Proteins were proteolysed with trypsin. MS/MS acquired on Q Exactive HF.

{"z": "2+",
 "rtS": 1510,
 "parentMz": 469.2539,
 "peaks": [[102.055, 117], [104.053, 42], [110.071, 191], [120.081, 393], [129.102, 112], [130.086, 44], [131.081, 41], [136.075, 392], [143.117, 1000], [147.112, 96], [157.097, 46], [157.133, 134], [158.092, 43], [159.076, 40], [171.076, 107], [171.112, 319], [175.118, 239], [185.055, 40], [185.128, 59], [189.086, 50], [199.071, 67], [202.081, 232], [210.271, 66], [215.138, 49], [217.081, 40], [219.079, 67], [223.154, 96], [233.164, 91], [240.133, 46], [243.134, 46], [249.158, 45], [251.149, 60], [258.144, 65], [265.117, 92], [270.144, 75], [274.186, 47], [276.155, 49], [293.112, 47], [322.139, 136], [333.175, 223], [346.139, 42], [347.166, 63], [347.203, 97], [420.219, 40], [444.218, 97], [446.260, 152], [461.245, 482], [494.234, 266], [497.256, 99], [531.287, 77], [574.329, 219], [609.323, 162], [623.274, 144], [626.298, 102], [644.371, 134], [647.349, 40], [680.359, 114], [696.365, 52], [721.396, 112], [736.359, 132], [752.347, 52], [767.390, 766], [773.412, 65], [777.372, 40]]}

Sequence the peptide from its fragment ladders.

The precursor at m/z 469.2539, charge 2+, has a neutral mass of 936.493 Da.

y series read C-terminus first; origin at water plus a proton (19.018):
y1 147.112: +128.094 = K
y2 276.155: +129.043 = E
y3 333.175: +57.020 = G
y4 446.260: +113.085 = L/I
y5 609.323: +163.063 = Y
y6 680.359: +71.036 = A
y7 767.390: +87.031 = S
Remaining mass between the last y ion and MH+: 170.11 = a gap (could be A + V, or G + L/I, in either order)

Here is the b series, read from the N-terminus and starting from a proton (1.007):
b2 171.112: +170.105 = a gap (could be A + V, or G + L/I, in either order)
b3 258.144: +87.032 = S

Combined: {170.105}SAYLGEK. These steps give only the mass of each gap. Each L may be isoleucine.

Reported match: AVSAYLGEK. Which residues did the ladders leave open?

170.105: AV, 170.106 by calculation
Peptide mass: 936.492 Da (calculated).

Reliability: 0.99
Fragment assignments:
immonium E 102.055
y1-H2O 129.102
y1-NH3 130.086
immonium Y 136.075
a2 143.117
y1 147.112
b2 171.112
b3-H2O 240.133
b3 258.144
y2 276.155
internal SAY 322.139
y3 333.175
y4 446.260
y5 609.323
y6 680.359
y7 767.390